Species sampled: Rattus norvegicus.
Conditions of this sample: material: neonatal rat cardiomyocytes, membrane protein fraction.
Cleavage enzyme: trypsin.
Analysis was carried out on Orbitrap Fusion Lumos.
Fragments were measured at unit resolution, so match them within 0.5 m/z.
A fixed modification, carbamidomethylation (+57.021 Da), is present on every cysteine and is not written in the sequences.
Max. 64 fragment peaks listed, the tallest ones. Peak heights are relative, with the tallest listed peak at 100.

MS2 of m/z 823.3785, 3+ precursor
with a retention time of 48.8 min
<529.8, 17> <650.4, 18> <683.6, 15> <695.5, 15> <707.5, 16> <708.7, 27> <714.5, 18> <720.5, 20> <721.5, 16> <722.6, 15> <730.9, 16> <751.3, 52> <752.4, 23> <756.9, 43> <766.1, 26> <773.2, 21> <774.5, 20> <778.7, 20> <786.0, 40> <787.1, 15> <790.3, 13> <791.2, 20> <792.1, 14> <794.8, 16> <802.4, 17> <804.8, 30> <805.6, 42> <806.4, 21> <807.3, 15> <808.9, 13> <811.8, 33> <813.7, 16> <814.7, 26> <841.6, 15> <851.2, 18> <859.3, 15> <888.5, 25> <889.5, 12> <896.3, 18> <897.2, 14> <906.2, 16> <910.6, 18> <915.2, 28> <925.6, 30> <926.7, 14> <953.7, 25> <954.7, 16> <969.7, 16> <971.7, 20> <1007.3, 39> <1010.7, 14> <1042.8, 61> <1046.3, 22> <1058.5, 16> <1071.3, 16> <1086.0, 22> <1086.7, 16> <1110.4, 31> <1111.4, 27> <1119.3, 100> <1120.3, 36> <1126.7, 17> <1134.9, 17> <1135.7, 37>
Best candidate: LSSDQEQHWWIGLHTSESDGR (almost certain, 99%)
PTMs: none
Formula: C106H154N32O37
Share of listed intensity explained: 28%
Protein: C-type mannose receptor 2 (Mrc2, Q4TU93)
Protein positions: 878-898
Assignments:
b19++ 1119.3
y7 751.3
y19+++ 756.9
y20+++ 786.0
b16++ 953.7
y8 888.5
y7 isotope 752.4
b13++ 791.2
y6 650.4
y19++ 1134.9
y10++ 529.8
y10 1058.5
y16++ 969.7
y8 isotope 889.5